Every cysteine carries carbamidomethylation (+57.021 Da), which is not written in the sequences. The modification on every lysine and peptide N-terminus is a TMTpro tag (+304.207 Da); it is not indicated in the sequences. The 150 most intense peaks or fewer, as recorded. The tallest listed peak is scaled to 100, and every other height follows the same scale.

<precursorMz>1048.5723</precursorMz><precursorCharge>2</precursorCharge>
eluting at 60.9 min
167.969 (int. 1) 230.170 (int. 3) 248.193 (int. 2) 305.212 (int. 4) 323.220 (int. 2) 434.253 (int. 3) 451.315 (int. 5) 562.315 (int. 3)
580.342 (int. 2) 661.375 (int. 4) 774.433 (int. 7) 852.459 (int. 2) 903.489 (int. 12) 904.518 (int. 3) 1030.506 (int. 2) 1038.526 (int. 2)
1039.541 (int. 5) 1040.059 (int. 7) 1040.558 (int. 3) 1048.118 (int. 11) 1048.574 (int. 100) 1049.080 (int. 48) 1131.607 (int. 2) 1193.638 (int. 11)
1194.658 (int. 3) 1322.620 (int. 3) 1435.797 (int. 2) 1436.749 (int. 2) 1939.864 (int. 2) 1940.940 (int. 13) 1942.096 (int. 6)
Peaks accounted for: {"1048.574": "p^2", "1049.080": "p^2 isotope", "903.489": "b5", "1193.638": "y8", "1040.059": "p-NH3^2", "451.315": "y1", "661.375": "b3", "305.212": "cleaved tag", "562.315": "b2", "434.253": "b1", "1040.558": "p-NH3^2 isotope", "1435.797": "y10", "852.459": "y5", "1131.607": "b7"}
Proposed peptides:
1. EQVLEPMLNGTEK 99%
PTMs: only the fixed ones
Theoretical neutral mass: 2095.1480 Da
Bonds covered: 7 of 12
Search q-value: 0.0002
Neutral mass: 2095.130 Da
Stretches of unproven order: L4-E5, P6-M7, N9-E12

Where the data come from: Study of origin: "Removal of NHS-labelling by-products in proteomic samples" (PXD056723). Species listed for the study: Homo sapiens and Bos taurus. Experimental condition: strain: Expi293; material: cell line tryptic peptides; treatment: Tris quench. Proteins were digested with trypsin. Fragmentation was carried out by HCD, with Orbitrap Ascend as the instrument.